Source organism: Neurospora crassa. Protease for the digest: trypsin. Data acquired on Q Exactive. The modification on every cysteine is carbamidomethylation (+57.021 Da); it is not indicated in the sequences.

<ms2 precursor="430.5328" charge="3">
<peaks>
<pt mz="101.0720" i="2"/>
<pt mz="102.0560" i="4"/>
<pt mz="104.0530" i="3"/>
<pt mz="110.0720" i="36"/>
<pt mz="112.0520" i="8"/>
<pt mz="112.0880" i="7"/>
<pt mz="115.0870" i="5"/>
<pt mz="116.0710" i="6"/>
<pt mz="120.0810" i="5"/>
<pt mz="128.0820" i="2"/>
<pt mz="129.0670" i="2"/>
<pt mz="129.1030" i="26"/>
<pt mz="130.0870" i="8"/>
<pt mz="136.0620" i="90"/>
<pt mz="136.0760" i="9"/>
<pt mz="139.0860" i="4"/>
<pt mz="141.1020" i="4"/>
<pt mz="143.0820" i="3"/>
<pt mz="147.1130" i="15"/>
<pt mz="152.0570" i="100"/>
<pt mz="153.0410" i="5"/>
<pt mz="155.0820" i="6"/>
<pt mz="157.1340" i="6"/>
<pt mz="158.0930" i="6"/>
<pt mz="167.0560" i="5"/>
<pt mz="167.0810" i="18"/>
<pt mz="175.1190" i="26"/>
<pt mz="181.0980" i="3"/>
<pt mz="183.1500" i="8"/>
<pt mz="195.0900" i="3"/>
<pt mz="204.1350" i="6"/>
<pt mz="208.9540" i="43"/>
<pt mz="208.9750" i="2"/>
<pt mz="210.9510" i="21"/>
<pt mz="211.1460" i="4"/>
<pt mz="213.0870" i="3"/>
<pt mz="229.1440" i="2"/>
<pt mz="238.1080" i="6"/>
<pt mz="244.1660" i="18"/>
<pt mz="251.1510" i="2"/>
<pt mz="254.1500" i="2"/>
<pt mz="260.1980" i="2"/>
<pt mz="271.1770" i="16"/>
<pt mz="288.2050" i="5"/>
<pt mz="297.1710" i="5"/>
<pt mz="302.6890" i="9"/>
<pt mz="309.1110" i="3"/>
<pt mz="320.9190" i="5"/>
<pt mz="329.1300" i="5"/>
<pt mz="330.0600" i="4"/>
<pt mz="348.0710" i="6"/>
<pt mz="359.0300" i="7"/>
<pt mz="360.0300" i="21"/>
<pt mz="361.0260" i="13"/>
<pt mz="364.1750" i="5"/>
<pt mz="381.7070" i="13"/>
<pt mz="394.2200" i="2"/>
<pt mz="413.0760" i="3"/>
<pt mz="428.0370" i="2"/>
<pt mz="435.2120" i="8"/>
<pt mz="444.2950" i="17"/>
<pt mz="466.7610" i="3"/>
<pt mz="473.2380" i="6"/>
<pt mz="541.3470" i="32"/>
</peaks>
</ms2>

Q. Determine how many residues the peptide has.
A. 11 residues.

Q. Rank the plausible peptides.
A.
  QMS[+79.9663]QGHPGVIR: secure, 99%

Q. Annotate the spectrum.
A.
m/z 101.0720: a1+
m/z 104.0530: imm. M
m/z 110.0720: imm. H
m/z 112.0880: imm. R-NH3
m/z 158.0930: y1-NH3+
m/z 175.1190: y1+
m/z 254.1500: PGV internal
m/z 271.1770: y5++
m/z 288.2050: y2+
m/z 329.1300: b3-H3PO4+
m/z 444.2950: y4+
m/z 466.7610: y9-H3PO4++
m/z 541.3470: y5+

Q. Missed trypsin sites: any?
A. It has none.

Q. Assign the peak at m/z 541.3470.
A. Peak m/z 541.3470 -> y5+: the last 5 residues (PGVIR), charge 1+.

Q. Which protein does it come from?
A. Transcription factor MST12 (pp-1, Q1K623), residues 563 to 573.